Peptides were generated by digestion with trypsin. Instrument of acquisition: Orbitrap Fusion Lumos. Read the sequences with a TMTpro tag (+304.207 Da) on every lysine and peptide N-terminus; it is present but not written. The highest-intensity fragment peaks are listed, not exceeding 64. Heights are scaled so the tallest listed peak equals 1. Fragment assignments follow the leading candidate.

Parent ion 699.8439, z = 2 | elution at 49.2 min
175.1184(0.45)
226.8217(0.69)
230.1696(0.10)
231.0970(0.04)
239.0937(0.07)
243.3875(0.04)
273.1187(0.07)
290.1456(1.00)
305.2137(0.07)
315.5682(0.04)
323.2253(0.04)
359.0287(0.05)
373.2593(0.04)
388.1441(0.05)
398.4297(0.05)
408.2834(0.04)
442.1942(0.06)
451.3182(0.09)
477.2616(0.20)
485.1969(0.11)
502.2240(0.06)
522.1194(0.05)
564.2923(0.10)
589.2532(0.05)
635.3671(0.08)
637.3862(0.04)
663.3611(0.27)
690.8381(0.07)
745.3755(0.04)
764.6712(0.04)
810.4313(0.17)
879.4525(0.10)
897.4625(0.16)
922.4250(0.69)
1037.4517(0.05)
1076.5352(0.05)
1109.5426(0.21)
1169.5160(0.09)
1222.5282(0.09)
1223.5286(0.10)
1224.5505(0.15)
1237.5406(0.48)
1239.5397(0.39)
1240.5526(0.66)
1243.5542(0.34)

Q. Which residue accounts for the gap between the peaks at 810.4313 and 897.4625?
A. A difference of 87.0312 is observed; it matches serine (S), residue mass 87.0320.

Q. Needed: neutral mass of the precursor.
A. (m/z − 1.00728) × 2 = 1397.673 Da.

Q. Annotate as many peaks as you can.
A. 175.1184 -> y1, 273.1187 -> y2-NH3, 290.1456 -> y2, 305.2137 -> cleaved tag, 388.1441 -> y3-NH3, 477.2616 -> b2, 485.1969 -> y4-NH3, 502.2240 -> y4, 564.2923 -> b3, 589.2532 -> y5, 635.3671 -> a4, 663.3611 -> b4, 690.8381 -> precursor-H2O++, 810.4313 -> b5, 879.4525 -> b6-H2O, 897.4625 -> b6, 922.4250 -> y8, 1037.4517 -> y9, 1109.5426 -> b8

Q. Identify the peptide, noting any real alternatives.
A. GDSVFSPDDR
Posterior probability: 0.99
Next best: none

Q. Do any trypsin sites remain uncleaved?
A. None were missed.

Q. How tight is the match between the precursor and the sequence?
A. The calculated value is m/z 699.8447, and the resulting error is -1.1 ppm.